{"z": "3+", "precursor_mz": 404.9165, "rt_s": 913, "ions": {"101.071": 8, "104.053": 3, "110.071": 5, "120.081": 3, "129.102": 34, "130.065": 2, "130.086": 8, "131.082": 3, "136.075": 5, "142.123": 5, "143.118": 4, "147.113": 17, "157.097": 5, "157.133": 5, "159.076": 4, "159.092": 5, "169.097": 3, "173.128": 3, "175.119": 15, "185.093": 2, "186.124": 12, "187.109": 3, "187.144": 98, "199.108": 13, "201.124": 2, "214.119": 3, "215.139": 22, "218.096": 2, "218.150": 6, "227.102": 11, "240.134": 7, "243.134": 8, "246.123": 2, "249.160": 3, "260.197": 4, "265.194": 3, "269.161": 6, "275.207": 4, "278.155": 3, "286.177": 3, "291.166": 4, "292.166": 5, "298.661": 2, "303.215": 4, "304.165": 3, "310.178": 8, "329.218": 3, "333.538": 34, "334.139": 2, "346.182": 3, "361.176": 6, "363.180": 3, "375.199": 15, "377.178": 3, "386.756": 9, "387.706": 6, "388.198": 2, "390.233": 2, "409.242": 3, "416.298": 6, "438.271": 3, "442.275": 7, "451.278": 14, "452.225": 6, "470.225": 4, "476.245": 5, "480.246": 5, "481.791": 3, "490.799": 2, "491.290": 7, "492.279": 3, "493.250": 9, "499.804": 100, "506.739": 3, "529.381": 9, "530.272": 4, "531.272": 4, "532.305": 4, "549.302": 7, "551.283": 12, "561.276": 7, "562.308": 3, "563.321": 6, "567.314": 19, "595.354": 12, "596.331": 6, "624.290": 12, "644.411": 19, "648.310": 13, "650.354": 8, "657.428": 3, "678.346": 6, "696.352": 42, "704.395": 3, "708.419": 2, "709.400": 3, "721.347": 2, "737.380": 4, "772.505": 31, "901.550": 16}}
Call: TIPEKDLLKR - 0.99
Modified residues: none | Molecular formula: C54H97N15O16 | Calculated monoisotopic mass: 1211.7238 Da | Intensity explained: 47% | Bond coverage: 8 of 9 | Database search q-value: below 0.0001 | Protein match: Conserved protein, with weak BamHI domain (Celly_2096, F0REE2) | Measured neutral mass: 1211.728 Da | Residues whose order the peaks leave open: T1-I2
Fragment ions:
y8++	499.80
a2	187.14
y8+++	333.54
y6	772.51
b2	215.14
y5	644.41
y7	901.55
y1	175.12
y7++	451.28
int PE-CO	199.11
int PE	227.10
y4	529.38
y6++	386.76
y8-NH3++	491.29
y7-H2O++	442.28
y3	416.30
y2	303.22
int PEKD	470.23
y4++	265.19
y8-H2O++	490.80

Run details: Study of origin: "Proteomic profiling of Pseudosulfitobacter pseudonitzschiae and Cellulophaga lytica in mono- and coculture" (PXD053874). Species in the dataset: Cellulophaga lytica and Pseudosulfitobacter pseudonitzschiae. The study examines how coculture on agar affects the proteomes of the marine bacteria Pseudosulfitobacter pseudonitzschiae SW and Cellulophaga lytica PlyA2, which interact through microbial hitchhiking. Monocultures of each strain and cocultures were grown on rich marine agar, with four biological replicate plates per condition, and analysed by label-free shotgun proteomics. Recorded for this sample: material: cells from agar colonies; medium: RMAR agar (1.2% agar). Enzyme used for proteolysis: trypsin. Fragmentation by HCD; spectra measured on Orbitrap Exploris 480.